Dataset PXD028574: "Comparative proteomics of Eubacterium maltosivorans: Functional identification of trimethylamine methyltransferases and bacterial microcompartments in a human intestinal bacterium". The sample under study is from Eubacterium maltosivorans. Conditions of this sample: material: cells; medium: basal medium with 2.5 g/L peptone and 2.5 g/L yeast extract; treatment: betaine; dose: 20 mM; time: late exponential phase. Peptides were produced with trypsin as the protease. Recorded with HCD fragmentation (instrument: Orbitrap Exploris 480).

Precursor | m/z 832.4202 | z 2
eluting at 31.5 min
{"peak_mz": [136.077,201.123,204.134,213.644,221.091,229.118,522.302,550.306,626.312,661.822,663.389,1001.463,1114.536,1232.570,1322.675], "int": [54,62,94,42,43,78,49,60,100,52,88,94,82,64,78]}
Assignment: DIIAHLYNYEIDGK [fairly high, 90%]
Modified residues: none
Molecular formula: C76H114N18O24
Mass error: +0.3 ppm
Intensity explained: 78%
Bonds covered: 6 of 13
Taxon: Eubacterium maltosivorans
Observed mass: 1662.826 Da
Order not fixed by the main ion series: D1-I2, Y7-D12, G13-K14
Interpreted peaks: 626.312 [y10 2+], 204.134 [y2], 1001.463 [y8], 663.389 [b6], 1114.536 [y9], 229.118 [b2], 201.123 [a2], 550.306 [b5], 136.077 [imm(Y)], 661.822 [y11 2+], 522.302 [a5]